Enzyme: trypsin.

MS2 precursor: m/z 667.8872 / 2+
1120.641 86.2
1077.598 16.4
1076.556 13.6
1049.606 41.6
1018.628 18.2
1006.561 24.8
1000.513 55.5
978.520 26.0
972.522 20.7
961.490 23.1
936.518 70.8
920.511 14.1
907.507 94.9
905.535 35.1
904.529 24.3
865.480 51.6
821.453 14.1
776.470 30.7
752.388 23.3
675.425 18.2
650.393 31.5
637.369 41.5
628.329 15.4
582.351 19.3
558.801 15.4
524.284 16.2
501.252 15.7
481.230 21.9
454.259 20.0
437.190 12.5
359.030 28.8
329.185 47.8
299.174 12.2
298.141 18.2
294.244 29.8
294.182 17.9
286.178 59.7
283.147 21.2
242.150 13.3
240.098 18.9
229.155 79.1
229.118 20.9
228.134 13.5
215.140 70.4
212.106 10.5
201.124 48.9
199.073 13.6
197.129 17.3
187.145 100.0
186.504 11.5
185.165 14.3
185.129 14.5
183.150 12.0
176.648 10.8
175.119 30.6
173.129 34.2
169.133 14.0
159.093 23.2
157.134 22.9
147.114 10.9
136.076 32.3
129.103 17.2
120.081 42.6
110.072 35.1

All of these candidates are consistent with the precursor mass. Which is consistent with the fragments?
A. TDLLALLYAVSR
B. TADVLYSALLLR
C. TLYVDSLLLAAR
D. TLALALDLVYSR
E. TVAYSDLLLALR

The answer is D. Matching the b and y ions to the spectrum gives 1 for A, 1 for B, 3 for C, 9 for D and 2 for E.

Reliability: 0.99
Matched peaks: [(175.119, "y1"), (524.284, "y4"), (637.369, "y5"), (865.480, "y7"), (936.518, "y8"), (1049.606, "y9"), (1120.641, "y10"), (215.140, "b2"), (286.178, "b3"), (197.129, "b2-18"), (187.145, "a2"), (136.076, "immonium Y")]